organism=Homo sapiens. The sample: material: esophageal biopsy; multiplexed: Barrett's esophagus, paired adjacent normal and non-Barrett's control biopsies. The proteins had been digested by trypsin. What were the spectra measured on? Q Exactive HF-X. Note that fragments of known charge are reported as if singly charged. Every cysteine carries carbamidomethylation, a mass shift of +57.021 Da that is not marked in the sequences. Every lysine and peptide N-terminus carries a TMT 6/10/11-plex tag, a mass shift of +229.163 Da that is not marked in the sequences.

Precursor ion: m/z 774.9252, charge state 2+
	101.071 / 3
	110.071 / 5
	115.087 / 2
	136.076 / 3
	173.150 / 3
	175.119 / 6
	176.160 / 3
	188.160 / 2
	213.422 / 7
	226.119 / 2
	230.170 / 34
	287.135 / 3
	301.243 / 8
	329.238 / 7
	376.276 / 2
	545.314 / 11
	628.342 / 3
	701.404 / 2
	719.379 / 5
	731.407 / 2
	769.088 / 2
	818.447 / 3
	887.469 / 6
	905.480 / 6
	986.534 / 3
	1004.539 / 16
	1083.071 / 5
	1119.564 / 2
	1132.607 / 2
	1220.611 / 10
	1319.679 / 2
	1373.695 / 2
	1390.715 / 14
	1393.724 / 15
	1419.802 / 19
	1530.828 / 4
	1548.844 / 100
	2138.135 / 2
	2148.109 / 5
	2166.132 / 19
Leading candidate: VTDSSVSVQLRE
Posterior probability: 99%
Molecular formula: C62[13C]4H114N17[15N]O24 | Theoretical neutral mass: 1547.8358 Da | Explained intensity: 64% | Cleavages seen: 9 of 11 | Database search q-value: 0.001 | Observed mass: 1547.836 Da | Order taken from the database: L10-R11
Identified fragments:
- y6, 731.41
- y10, 1119.56
- y11, 1220.61
- b1, 329.24
- b3, 545.31
- b5, 719.38
- b6, 818.45
- b7, 905.48
- b8, 1004.54
- b9, 1132.61
- b11(2+), 701.40
- y2-NH3, 287.14
- b7-H2O, 887.47
- b8-H2O, 986.53
- a1, 301.24
- prec, 1548.84
- immonium Q, 101.07
- cleaved tag, 230.17